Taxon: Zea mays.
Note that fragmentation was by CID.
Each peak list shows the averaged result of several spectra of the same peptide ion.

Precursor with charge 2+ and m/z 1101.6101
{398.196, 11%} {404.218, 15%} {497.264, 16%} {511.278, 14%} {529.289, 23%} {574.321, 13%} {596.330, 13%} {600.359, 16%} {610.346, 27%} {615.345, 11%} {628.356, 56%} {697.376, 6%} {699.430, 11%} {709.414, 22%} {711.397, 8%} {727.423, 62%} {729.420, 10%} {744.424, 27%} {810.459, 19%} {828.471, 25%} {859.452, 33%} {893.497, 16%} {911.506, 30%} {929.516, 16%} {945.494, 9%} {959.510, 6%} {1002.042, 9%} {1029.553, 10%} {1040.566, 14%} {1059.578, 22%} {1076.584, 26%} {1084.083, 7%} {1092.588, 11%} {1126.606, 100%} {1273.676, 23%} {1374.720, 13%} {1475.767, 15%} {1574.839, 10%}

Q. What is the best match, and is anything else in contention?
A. ISLGSAVVTTFPGLN[Deamidated]GLGISAAR, very high

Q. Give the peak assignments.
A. 1126.606 = y(12), 727.423 = b(8), 628.356 = b(7), 859.452 = y(9), 911.506 = b(10)-H2O, 610.346 = b(7)-H2O, 744.424 = y(8), 1076.584 = b(11), 828.471 = b(9), 529.289 = b(6), 1273.676 = y(13), 709.414 = b(8)-H2O, 810.459 = b(9)-H2O, 929.516 = b(10), 600.359 = a(7), 1475.767 = y(15), 404.218 = y(4), 511.278 = b(6)-H2O, 574.321 = y(6), 1374.720 = y(14), 699.430 = a(8), 1092.588 = prec-H2O 2+, 1029.553 = y(11), 1574.839 = y(16)

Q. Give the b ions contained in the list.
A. b6, b7, b8, b9, b10 and b11.

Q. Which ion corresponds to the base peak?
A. The m/z 1126.606 peak is y(12), meaning the last 12 residues (PGLNGLGISAAR), charge 1+.

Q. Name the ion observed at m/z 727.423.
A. Ion b(8) is the peak at m/z 727.423: the first 8 residues (ISLGSAVV), charge 1+.

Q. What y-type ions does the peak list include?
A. y4, y6, y8, y9, y11, y12, y13, y14, y15 and y16.